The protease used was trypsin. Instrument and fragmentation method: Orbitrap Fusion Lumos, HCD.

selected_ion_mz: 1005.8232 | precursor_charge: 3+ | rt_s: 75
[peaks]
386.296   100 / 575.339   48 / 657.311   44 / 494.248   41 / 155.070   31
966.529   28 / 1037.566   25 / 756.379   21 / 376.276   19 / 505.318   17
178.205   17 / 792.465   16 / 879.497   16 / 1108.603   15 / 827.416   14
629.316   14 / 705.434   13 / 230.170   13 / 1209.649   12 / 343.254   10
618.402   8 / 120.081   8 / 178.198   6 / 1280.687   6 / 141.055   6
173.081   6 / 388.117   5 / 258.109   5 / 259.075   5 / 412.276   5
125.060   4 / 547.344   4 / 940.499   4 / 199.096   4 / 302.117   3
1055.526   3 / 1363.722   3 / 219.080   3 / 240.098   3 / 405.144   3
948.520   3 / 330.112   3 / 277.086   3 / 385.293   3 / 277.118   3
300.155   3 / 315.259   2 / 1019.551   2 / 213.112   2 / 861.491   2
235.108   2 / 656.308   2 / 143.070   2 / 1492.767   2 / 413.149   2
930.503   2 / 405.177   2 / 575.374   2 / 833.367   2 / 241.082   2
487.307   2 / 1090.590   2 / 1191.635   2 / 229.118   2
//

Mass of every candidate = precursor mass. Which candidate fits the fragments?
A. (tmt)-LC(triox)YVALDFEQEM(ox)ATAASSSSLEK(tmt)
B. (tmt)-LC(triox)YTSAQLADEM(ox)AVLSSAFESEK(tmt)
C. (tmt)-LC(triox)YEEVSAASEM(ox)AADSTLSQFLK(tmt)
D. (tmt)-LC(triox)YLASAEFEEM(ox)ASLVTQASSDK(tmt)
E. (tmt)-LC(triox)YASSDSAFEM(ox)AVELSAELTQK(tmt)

The peptide is (tmt)-LC(triox)YVALDFEQEM(ox)ATAASSSSLEK(tmt) (A). Number of matched b and y ions: 18 for A, 5 for B, 4 for C, 4 for D and 4 for E.

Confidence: very likely
Peaks accounted for: 657.311: b3 | 494.248: b2 | 966.529: y7 | 1037.566: y8 | 756.379: b4 | 376.276: y1 | 505.318: y2 | 792.465: y5 | 879.497: y6 | 1108.603: y9 | 827.416: b5 | 629.316: a3 | 705.434: y4 | 230.170: whole tag | 1209.649: y10 | 343.254: b1 | 618.402: y3 | 120.081: imm F | 1280.687: y11 | 258.109: internal EQ | 259.075: internal EM(ox)-H2O | 940.499: b6 | 1055.526: b7 | 1363.722: y12-CH4SO | 219.080: internal M(ox)A | 240.098: internal EQ-H2O | 405.144: internal QEM(ox) | 948.520: y7-H2O | 277.086: internal EM(ox) | 277.118: internal FE | 300.155: internal ALD | 315.259: a1 | 1019.551: y8-H2O | 861.491: y6-H2O | 1492.767: y13-CH4SO | 405.177: internal FEQ | 487.307: y2-H2O | 1090.590: y9-H2O | 1191.635: y10-H2O | 229.118: internal LD